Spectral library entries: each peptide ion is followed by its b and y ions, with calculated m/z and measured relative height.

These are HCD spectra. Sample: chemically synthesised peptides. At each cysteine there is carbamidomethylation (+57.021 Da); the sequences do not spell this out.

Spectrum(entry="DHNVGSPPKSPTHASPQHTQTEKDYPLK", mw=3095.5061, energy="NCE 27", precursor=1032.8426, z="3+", mz_array=np.array([253.093,357.250,367.136,466.204,520.313,610.258,635.340,792.904,1083.035,1244.135,1289.107,1316.162,1365.696,1370.639,1422.717,1487.749]), intensity_array=np.array([0.535,0.286,0.263,0.446,0.427,0.499,0.207,0.497,0.211,1.000,0.393,0.676,0.200,0.275,0.250,0.173]), ion=["b2","y3","b3","b4","y4","b6","y5","y13++","y19++","y22++","b24++","y24++","y25++","b25++","y26++","y12"])

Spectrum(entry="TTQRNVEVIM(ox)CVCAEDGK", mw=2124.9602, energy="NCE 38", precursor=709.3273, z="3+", mz_array=np.array([147.113,203.103,204.134,301.156,319.161,350.690,415.212,448.204,519.241,601.305,679.272,700.374,778.340,829.416,928.485,938.371,1041.569]), intensity_array=np.array([0.175,0.060,0.252,0.032,0.196,0.031,0.091,0.163,0.176,0.113,0.416,0.142,0.149,1.000,0.552,0.193,0.154]), ion=["y1","b2","y2","b5++","y3","b6++","b7++","y4","y5","b5","y6","b6","y7","b7","b8","y8","b9"])

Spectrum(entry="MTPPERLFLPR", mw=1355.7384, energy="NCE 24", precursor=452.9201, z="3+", mz_array=np.array([175.119,233.095,272.172,385.256,401.258,465.780,514.306,532.324,562.832,613.356,645.408]), intensity_array=np.array([0.005,0.084,0.004,0.002,0.007,0.003,0.164,0.002,1.000,0.123,0.002]), ion=["y1","b2","y2","y3","y6++","y7++","y8++","y4","y9++","y10++","y5"])

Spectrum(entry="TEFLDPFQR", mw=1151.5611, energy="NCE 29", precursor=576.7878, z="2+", mz_array=np.array([175.119,231.098,274.153,303.178,331.666,378.166,450.246,461.743,491.250,547.299,606.277,662.326,775.410,922.478]), intensity_array=np.array([0.129,0.803,0.028,0.030,0.028,0.346,0.021,0.536,0.030,1.000,0.027,0.469,0.284,0.583]), ion=["y1","b2","y4++","y2","y5++","b3","y3","y7++","b4","y4","b5","y5","y6","y7"])

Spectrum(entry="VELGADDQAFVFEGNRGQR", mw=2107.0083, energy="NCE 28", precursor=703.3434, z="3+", mz_array=np.array([175.119,229.118,342.202,344.186,360.199,399.224,408.707,470.261,482.241,531.776,585.288,605.310,640.828,687.365,704.858,762.371,816.407,819.885,855.403,874.916,883.914,940.456,1004.977]), intensity_array=np.array([0.018,0.733,0.056,0.010,0.010,0.018,0.005,0.012,0.035,0.037,0.004,0.072,0.099,0.018,0.198,0.195,0.003,0.308,0.202,0.018,1.000,0.816,0.099]), ion=["y1","b2","b3","y6++","y3","b4","y7++","b5","y8++","y9++","b6","y10++","y11++","y6","y12++","y13++","y7","y14++","y15++","b16++","y16++","y17++","y18++"])

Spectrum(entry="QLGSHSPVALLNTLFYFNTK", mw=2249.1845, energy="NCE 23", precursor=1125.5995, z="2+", mz_array=np.array([362.203,509.272,523.262,610.294,672.335,806.416,819.404,933.001,1005.028,1052.547,1147.578,1260.662,1444.783,1640.905]), intensity_array=np.array([0.169,0.208,0.191,1.000,0.499,0.165,0.378,0.178,0.654,0.184,0.150,0.177,0.180,0.532]), ion=["y3","y4","b5","b6","y5","b8","y6","y16++","y18++","b19++","y9","y10","y12","y14"])

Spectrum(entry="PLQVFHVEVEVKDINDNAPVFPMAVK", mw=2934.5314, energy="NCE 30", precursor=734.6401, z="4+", mz_array=np.array([147.113,211.144,246.181,317.218,339.203,361.703,411.237,438.271,444.754,475.758,480.273,525.293,545.303,545.312,583.317,585.340,589.814,621.660,659.674,683.353,692.380,722.398,760.909,765.885,791.448,817.451,821.467,829.932,888.501,897.460,931.986,950.509,959.538,989.007,1024.526,1049.578,1058.043,1073.581,1178.620,1188.608,1277.689]), intensity_array=np.array([0.104,0.149,0.041,0.057,0.161,0.116,0.054,0.096,0.446,0.082,0.018,0.045,0.495,0.495,0.022,0.061,0.101,0.097,0.058,0.050,0.446,0.139,0.070,0.015,0.167,0.021,0.072,0.017,1.000,0.053,0.096,0.082,0.085,0.105,0.084,0.072,0.022,0.040,0.081,0.019,0.107]), ion=["y1","b2","y2","y3","b3","b6++","b7++","b4","y8++","b8++","y9++","b9++","b14+++","y5","b15+++","b5","b10++","b16+++","b17+++","b18+++","y6","b6","b13++","y14++","y7","b14++","b7","y15++","y8","b24+++","b16++","b8","y9","b17++","b18++","b9","y19++","y10","b10","y11","b11"])

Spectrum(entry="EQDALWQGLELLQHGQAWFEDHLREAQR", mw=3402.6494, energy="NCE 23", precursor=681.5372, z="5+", mz_array=np.array([175.119,258.108,303.839,373.135,374.215,434.218,444.173,455.254,496.244,503.257,512.768,519.923,557.257,562.610,577.289,581.617,627.303,650.823,669.989,707.684,743.336,743.863,745.379,779.381,788.393,826.088,831.418,843.411,845.095,871.394,871.922,887.781,928.416,940.451,949.807,959.476,1004.480,1041.500,1170.543,1283.627]), intensity_array=np.array([0.006,0.055,0.004,0.013,0.004,0.014,0.088,0.092,0.031,0.006,0.024,0.017,0.418,0.005,0.038,0.007,0.068,0.095,0.105,0.329,0.148,0.046,0.473,0.048,0.716,0.148,0.008,0.009,1.000,0.036,0.029,0.151,0.124,0.033,0.032,0.013,0.012,0.015,0.020,0.007]), ion=["y1","b2","y7+++","b3","y3","y10+++","b4","y7++","y11+++","y4","y8++","y12+++","b5","y13+++","y9++","y14+++","y15+++","y10++","y16+++","y17+++","b6","y11++","y18+++","y12++","y19+++","y20+++","b14++","y13++","y21+++","b7","y14++","y22+++","b8","y15++","y23+++","b17++","y16++","b9","b10","b11"])